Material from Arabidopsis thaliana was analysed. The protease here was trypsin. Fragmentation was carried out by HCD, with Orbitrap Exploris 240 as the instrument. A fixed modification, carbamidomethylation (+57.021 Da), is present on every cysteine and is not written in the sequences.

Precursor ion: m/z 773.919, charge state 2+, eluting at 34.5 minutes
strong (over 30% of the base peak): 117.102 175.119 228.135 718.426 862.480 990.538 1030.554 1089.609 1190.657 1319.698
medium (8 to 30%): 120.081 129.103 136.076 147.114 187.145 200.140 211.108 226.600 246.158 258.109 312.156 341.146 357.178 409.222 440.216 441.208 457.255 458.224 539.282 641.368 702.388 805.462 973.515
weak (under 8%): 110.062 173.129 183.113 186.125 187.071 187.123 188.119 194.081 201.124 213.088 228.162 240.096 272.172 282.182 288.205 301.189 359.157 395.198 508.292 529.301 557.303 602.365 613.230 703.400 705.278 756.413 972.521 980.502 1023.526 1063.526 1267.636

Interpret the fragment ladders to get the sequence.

The uncharged mass of the precursor at m/z 773.919 (2+) is 1545.823 Da.

y-ion ladder, read starting at the C-terminus, from H2O plus a proton (19.018):
y1 175.119: +156.101 = R
y2 246.158: +71.039 = A
y3 409.222: +163.064 = Y
y4 508.292: +99.070 = V
y6 718.426: +210.134 = possibly L/I + P (order not shown)
y7 805.462: +87.036 = S
y8 862.480: +57.018 = G
y9 990.538: +128.058 = Q
y10 1089.609: +99.071 = V
y11 1190.657: +101.048 = T
y12 1319.698: +129.041 = E
Last y -> MH+ (whole peptide): 227.13 = possibly A + R, or L/I + N, or Q + V (order not shown)

Take a proton (1.007) as the start and read the b series from the N-terminus:
b2 228.135: +227.128 = possibly A + R, or L/I + N, or Q + V (order not shown)
b3 357.178: +129.043 = E
b4 458.224: +101.046 = T

From these steps alone: [227.128 Da]ETVQGS[210.134 Da]VYAR.

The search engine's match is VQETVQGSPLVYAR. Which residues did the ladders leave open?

- VQ: calculated 227.127, observed 227.128
- PL: calculated 210.137, observed 210.134
Calculated mass 1545.815 Da; observed 1545.823 Da.

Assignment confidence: firm, 99%
Fragment assignments: 136.076 is Y immonium; 173.129 is int. TV-CO; 175.119 is y1; 183.113 is int. TV-H2O; 200.140 is a2; 201.124 is int. TV; 211.108 is b2-NH3; 228.135 is b2; 246.158 is y2; 258.109 is int. QE; 341.146 is int. QET-H2O; 357.178 is b3; 359.157 is int. QET; 409.222 is y3; 440.216 is b4-H2O; 458.224 is b4; 508.292 is y4; 539.282 is b5-H2O; 718.426 is y6; 805.462 is y7; 862.480 is y8; 972.521 is y9-H2O; 973.515 is y9-NH3; 990.538 is y9; 1089.609 is y10; 1190.657 is y11; 1319.698 is y12